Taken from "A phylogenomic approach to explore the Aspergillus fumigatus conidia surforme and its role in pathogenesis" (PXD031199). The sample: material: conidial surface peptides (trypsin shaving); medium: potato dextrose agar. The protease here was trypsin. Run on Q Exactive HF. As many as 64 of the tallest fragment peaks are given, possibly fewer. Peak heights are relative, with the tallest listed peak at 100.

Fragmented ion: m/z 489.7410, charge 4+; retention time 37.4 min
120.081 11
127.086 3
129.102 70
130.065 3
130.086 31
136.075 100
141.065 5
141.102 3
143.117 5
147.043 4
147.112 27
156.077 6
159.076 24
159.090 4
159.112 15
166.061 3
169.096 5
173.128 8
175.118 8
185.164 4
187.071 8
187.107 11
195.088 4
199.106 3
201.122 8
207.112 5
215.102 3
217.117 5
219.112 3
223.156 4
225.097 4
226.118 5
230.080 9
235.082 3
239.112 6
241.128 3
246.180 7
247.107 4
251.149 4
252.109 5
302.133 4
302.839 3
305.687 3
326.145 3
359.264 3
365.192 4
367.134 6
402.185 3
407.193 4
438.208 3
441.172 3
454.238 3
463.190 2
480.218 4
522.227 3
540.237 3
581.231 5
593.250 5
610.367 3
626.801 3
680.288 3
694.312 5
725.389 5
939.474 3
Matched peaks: 136.075 [imm Y], 129.102 [y1-H2O], 130.086 [y1-NH3], 147.112 [y1], 159.076 [a2], 159.112 [int. SV-CO], 187.107 [int. SV], 187.071 [b2], 246.180 [y2], 367.134 [int. DNH], 239.112 [int. TH], 725.389 [y6], 694.312 [b6], 252.109 [int. NH], 593.250 [b5], 169.096 [int. SV-H2O], 407.193 [int. YKD], 251.149 [int. HI], 365.192 [int. NHI], 223.156 [int. HI-CO], 225.097 [int. HS], 302.133 [int. SVD], 480.218 [int. DNHI], 359.264 [y3], 610.367 [y5], 215.102 [int. VD], 939.474 [y8], 326.145 [int. THS], 441.172 [int. DTHS], 305.687 [y5 2+]
Peptide: DAYKDTHSVDVDNHIVK
ID confidence: very high
Mods: none
Monoisotopic mass: 1954.9385 Da
Precursor error: -1.8 ppm
Cleavages seen: 9 of 16
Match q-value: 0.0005
Observed mass: 1954.935 Da
Residues the ladder does not order: D1-A2, Y3-D5, H7-V9, D10-V11, N13-H14